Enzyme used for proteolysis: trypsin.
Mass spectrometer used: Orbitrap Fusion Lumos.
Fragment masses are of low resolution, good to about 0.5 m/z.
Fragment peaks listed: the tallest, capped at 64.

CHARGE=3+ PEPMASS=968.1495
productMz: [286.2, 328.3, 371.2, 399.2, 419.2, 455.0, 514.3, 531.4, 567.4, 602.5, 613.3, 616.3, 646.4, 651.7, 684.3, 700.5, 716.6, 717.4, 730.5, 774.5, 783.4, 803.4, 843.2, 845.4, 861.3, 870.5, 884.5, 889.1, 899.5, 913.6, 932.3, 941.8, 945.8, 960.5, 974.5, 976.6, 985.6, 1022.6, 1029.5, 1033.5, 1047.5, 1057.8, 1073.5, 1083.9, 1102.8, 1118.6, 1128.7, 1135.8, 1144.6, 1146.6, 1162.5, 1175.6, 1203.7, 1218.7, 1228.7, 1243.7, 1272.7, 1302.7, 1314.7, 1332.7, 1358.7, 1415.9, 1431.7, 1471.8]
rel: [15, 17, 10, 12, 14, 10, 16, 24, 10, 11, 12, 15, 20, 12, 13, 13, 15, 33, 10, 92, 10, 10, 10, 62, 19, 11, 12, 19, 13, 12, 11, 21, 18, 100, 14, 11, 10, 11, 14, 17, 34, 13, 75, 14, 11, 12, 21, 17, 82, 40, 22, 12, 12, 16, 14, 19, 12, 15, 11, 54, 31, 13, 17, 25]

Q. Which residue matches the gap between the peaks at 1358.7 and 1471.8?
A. The spacing of 113.1 matches leucine or isoleucine (L/I), whose residue mass is 113.1.

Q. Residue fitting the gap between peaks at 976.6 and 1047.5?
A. The spacing comes out at 70.9. That corresponds to alanine (A), residue mass 71.0.

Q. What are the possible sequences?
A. YAIALDDVDAVGEVIDVAIDAGADEVQR
Conf.: 99%
Competing matches: none found

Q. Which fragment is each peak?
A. 286.2 [y2-NH3], 419.2 [b4], 514.3 [b5-H2O or y4-NH3], 531.4 [y4], 646.4 [y5], 716.6 [b14^2+], 717.4 [y6], 774.5 [y7], 845.4 [y8], 960.5 [y9], 976.6 [b9], 1029.5 [b10-H2O or b20^2+], 1047.5 [b10], 1073.5 [y10], 1118.6 [a11], 1128.7 [y22^2+ or b11-H2O], 1144.6 [y11], 1146.6 [b11], 1175.6 [a12], 1203.7 [b12], 1243.7 [y12], 1314.7 [b13-H2O], 1332.7 [b13], 1358.7 [y13], 1431.7 [b14], 1471.8 [y14]

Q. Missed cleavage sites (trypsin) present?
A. Zero.

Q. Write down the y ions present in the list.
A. y4, y5, y6, y7, y8, y9, y10, y11, y12, y13 and y14.

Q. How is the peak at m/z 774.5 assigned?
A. At m/z 774.5: y7, corresponding to the last 7 residues (GADEVQR), charge 1+.

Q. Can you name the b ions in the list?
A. b4, b9, b10, b11, b12, b13 and b14.